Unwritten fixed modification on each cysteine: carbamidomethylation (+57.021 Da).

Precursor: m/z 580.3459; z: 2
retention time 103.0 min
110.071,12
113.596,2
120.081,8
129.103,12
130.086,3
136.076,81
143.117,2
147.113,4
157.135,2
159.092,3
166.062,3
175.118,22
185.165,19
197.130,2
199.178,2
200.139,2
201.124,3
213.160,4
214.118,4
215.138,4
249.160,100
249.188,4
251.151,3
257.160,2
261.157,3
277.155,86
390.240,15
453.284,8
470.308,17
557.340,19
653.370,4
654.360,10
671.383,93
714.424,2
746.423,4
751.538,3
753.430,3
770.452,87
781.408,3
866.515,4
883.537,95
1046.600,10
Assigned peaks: 175.118 is y1; 470.308 is y4; 557.340 is y5; 671.383 is y6; 770.452 is y7; 883.537 is y8; 1046.600 is y9; 277.155 is b2; 390.240 is b3; 257.160 is y2-NH3; 453.284 is y4-NH3; 653.370 is y6-H2O; 654.360 is y6-NH3; 753.430 is y7-NH3; 866.515 is y8-NH3; 249.160 is a2; 185.165 is IV-CO internal; 197.130 is PV internal; 213.160 is IV internal; 214.118 is VN internal; 136.076 is Imm-Y
Match: LYIVNSPVVR (confidence 75%)

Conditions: Proteolysis was carried out with trypsin. The mass spectrometer used for acquisition was Q Exactive.